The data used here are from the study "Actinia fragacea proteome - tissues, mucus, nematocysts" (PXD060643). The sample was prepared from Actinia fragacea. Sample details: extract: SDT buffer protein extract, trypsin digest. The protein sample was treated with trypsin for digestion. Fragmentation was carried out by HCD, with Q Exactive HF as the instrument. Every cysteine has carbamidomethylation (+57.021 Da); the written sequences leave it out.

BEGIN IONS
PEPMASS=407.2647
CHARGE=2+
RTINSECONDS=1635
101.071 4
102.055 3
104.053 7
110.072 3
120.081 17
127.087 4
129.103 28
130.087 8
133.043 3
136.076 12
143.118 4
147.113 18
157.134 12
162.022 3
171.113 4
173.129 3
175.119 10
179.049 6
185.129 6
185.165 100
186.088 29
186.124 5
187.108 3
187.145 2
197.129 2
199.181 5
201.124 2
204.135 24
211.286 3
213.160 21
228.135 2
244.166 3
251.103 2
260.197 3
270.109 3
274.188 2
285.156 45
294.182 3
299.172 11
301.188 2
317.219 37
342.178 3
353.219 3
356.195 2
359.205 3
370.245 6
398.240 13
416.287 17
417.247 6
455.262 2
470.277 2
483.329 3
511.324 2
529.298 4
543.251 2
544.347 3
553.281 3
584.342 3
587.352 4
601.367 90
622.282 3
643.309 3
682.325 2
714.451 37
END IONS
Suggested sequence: VLGQVLGK
Confidence: 99%
Calculated monoisotopic mass: 812.5120 Da; Error: +3.5 ppm; Explained intensity: 75%; Source protein: Small ribosomal subunit protein uS17 (LOC116298382, A0A6P8ICF9); Location: 22-29
Ions assigned:
immonium Q: 101.071
y1-H2O: 129.103
y1-NH3: 130.087
int LG-CO: 143.118
y1: 147.113
int LG: 171.113
a2: 185.165
int GQ: 186.088
y2-H2O: 186.124
y2-NH3: 187.108
y2: 204.135
b2: 213.160
int QV: 228.135
int GQV: 285.156
int LGQ: 299.172
y6++: 301.188
y3: 317.219
a4: 370.245
b4: 398.240
y4: 416.287
y5: 544.347
y6-NH3: 584.342
y6: 601.367
y7: 714.451